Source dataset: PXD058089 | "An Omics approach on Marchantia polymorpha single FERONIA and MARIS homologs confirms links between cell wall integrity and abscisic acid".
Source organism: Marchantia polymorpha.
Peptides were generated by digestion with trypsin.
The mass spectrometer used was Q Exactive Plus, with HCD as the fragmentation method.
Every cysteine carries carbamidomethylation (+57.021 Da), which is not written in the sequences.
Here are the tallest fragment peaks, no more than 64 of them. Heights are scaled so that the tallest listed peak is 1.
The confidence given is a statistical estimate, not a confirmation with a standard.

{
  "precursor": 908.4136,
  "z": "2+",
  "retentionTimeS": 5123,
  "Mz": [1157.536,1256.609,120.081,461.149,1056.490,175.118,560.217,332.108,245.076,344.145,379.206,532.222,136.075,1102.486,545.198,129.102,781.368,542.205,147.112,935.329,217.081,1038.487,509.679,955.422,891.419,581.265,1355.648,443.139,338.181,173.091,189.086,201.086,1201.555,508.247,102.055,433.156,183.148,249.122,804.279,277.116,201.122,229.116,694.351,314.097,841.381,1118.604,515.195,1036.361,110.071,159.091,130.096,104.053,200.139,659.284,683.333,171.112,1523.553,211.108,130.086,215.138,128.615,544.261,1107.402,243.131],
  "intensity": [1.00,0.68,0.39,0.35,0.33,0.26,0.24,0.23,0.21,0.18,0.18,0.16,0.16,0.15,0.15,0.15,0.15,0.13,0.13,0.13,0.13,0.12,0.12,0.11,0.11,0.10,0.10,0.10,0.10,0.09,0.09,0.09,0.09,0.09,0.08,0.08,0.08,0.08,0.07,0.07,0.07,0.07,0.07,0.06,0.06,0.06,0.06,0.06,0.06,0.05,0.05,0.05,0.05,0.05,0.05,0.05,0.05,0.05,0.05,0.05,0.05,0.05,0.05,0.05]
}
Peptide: SEDEVVTFQCLEGFR
P(correct): 99%
Close rivals: -
Mods: only the fixed ones | Precursor mass error: -1.0 ppm | Neutral mass: 1814.813 Da | Order taken from the database: S1-E2, F8-Q9, C10-L11, G13-F14
Annotated peaks:
102.06: E immonium
120.08: F immonium
175.12: y1
189.09: a2
201.12: internal VT
211.11: internal EV-H2O
215.14: internal LE-CO
217.08: b2
229.12: internal EV
243.13: internal LE
245.08: internal ED
249.12: internal TF
314.10: b3-H2O
332.11: b3
344.15: internal DEV
379.21: y3
433.16: a4
443.14: b4-H2O
461.15: b4
508.25: y4
532.22: a5
542.21: b5-H2O
560.22: b5
659.28: b6
781.37: y6
891.42: y7-H2O
1038.49: y8-H2O
1056.49: y8
1157.54: y9
1256.61: y10